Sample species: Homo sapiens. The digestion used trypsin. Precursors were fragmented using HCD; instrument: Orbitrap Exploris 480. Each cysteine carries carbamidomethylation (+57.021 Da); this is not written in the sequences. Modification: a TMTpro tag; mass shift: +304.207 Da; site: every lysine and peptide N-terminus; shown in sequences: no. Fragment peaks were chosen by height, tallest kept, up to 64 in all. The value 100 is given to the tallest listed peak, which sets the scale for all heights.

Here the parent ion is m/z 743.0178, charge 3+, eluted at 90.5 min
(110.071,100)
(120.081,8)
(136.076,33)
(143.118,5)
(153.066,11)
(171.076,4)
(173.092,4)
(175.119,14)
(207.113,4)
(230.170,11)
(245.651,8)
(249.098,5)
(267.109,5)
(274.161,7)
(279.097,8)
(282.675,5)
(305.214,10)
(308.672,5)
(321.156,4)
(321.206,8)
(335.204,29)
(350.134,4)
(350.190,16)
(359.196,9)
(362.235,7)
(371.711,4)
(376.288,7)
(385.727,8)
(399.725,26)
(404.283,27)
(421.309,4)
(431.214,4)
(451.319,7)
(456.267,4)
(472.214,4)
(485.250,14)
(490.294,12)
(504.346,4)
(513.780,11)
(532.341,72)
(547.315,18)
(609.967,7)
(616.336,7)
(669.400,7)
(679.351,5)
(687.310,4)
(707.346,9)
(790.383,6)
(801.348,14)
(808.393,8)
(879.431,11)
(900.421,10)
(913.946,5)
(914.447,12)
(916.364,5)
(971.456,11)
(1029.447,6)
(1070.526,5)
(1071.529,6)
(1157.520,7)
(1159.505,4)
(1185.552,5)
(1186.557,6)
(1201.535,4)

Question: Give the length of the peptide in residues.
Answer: 17 residues long.

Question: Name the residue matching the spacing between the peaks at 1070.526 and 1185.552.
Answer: The interval measures 115.026 and matches aspartate (D), residue mass 115.027.

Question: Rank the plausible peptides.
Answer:
1. GQGCTAYDVAVNSDFYR 99%

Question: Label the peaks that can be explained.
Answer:
175.119 y(1)
485.250 y(3)
687.310 y(5)
801.348 y(6)
900.421 y(7)
971.456 y(8)
1070.526 y(9)
1185.552 y(10)
362.235 b(1)
490.294 b(2)
547.315 b(3)
707.346 b(4)
808.393 b(5)
879.431 b(6)
1157.520 b(8)
321.156 y(2)-NH3
790.383 b(5)-H2O
679.351 a(4)
350.134 internal AYD
120.081 imm. F
136.076 imm. Y
305.214 intact tag
1071.529 y(9) isotope
1186.557 y(10) isotope

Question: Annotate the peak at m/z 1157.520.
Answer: m/z 1157.520 is b(8): the first 8 residues (GQGCTAYD), charge 1+.

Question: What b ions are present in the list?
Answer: b1, b2, b3, b4, b5, b6 and b8.